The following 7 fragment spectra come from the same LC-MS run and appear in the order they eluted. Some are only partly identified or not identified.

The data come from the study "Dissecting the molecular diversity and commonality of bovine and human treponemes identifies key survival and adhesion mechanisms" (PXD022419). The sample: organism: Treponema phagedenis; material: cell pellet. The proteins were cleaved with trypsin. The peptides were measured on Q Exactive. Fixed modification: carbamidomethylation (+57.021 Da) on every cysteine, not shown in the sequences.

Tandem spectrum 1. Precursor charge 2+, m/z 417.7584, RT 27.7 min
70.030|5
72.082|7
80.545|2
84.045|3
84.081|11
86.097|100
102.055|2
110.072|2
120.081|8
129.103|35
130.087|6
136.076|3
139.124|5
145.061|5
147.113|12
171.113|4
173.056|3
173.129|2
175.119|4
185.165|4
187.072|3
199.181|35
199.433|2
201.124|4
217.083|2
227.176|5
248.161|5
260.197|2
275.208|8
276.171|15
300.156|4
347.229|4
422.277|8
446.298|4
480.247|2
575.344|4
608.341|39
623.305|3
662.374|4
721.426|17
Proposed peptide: LLGEFKK - fairly confident, 85%
Cleavages seen: 5 of 6
Residues whose order the peaks leave open: G3-E4
Assigned peaks:
mz,ion
84.045,imm(E-18)
84.081,imm(K-17)
86.097,imm(L/I)
102.055,imm(E)
120.081,imm(F)
129.103,y1-18
130.087,y1-17
147.113,y1
171.113,LG internal
187.072,GE internal
199.181,a2
227.176,b2
275.208,y2
276.171,FK internal
300.156,LGE internal
422.277,y3
608.341,y5
721.426,y6

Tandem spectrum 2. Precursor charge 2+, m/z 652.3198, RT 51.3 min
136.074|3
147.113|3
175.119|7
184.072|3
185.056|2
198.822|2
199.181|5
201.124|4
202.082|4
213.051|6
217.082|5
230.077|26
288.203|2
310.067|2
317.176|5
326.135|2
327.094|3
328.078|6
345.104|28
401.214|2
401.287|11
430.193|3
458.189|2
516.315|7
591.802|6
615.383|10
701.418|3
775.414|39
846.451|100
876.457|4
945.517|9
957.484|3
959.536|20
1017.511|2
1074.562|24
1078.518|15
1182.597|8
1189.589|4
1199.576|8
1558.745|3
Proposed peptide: no peptide assigned

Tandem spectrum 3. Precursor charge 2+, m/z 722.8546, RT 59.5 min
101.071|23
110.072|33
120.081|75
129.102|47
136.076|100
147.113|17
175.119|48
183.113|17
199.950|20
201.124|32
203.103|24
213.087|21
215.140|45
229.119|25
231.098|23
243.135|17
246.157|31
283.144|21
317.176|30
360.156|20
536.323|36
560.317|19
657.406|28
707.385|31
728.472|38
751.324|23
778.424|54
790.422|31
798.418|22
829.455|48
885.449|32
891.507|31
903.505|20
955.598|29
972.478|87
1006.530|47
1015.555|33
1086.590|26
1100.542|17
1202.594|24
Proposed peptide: unassigned
Several fragments fit a peptide of similar m/z: ELTQSSFDFTIR, 2+, precursor 722.36. Ions: y1 175.119, b2 243.135, y4 536.323, y6 798.418, y7 885.449, y8 972.478, y9 1100.542

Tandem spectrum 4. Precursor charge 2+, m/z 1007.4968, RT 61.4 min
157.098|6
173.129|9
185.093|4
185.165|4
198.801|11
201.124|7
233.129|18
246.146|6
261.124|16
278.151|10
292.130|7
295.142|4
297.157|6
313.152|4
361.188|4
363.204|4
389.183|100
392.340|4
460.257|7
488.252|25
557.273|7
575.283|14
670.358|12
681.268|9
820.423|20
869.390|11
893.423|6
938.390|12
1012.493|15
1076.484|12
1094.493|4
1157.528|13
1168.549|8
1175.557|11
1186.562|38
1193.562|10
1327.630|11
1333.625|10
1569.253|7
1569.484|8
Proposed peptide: none found

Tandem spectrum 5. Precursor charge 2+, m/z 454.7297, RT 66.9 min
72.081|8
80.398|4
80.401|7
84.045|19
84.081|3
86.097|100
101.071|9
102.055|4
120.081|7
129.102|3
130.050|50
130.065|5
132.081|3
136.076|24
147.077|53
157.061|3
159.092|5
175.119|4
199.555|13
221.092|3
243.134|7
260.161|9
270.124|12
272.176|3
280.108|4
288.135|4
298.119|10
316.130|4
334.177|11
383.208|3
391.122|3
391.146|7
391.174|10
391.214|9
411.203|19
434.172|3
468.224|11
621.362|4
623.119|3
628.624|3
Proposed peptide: EWLGYLQ - doubtful, 25%
Assigned peaks:
mz,ion
84.045,imm(E-18)
86.097,imm(L/I)
101.071,imm(Q)
102.055,a1
130.050,y1-17
136.076,imm(Y)
147.077,y1
159.092,imm(W)
221.092,GY internal
243.134,y2-17
260.161,y2
288.135,a2
298.119,b2-18
316.130,b2
334.177,LGY internal
411.203,b3-18
468.224,b4-18

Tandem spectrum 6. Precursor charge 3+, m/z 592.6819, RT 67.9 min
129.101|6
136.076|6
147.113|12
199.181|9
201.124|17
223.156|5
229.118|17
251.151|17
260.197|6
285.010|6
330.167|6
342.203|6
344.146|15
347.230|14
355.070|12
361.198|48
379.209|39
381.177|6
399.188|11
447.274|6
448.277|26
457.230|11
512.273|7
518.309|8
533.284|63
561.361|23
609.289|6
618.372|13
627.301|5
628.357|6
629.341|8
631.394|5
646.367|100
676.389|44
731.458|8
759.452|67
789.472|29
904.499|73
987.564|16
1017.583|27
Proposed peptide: LDLRAVSVYSEAVLLK - tentative, 60%
Assigned peaks:
mz,ion
129.101,y1-18
136.076,imm(Y)
147.113,y1
201.124,a2
229.118,b2
260.197,y2
342.203,b3
1017.583,b9

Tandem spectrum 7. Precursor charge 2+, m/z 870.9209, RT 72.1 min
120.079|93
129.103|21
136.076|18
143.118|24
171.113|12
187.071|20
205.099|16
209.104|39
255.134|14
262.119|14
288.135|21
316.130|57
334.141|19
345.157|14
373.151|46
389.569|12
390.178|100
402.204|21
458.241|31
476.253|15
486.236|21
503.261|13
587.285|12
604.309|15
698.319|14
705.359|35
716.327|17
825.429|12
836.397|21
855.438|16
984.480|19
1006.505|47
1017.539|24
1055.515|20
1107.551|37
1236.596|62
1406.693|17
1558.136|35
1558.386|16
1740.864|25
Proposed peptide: no peptide assigned